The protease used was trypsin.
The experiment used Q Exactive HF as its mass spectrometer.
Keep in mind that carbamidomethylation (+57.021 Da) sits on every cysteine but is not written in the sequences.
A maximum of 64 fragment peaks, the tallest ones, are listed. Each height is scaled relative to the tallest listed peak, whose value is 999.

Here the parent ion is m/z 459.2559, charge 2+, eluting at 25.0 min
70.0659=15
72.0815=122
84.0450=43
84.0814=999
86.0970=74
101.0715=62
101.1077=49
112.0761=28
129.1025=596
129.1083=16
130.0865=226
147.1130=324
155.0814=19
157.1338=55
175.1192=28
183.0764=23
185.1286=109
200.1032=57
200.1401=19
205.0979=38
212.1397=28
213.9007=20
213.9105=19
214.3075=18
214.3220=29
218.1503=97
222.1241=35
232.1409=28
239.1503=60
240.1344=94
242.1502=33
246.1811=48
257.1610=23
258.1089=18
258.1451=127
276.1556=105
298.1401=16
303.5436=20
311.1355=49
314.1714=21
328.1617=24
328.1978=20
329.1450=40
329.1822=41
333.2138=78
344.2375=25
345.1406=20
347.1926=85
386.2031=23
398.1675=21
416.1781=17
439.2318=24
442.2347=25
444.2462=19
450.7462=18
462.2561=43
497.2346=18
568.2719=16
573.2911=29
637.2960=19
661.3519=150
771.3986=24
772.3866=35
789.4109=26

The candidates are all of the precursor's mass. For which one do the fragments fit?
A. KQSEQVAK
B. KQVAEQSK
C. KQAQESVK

C: KQAQESVK.

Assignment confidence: 99%
Fragment matches: 84.0814 immonium K-NH3; 129.1025 y1-H2O; 147.1130 y1; 130.0865 y1-NH3; 661.3519 y6; 72.0815 immonium V; 240.1344 b2-NH3; 333.2138 y3; 101.0715 immonium Q; 239.1503 b2-H2O; 101.1077 a1; 311.1355 internal AQE-H2O; 246.1811 y2; 84.0450 immonium E-H2O; 462.2561 y4; 329.1450 internal AQE; 772.3866 y7-NH3; 573.2911 y5-NH3; 789.4109 y7; 439.2318 b4-NH3; 328.1617 internal QAQ; 771.3986 b7; 257.1610 b2; 386.2031 b7^2; 345.1406 internal QES; 328.1978 b3; 444.2462 y4-H2O; 450.7462 prec-NH3^2; 416.1781 internal AQES; 568.2719 b5-NH3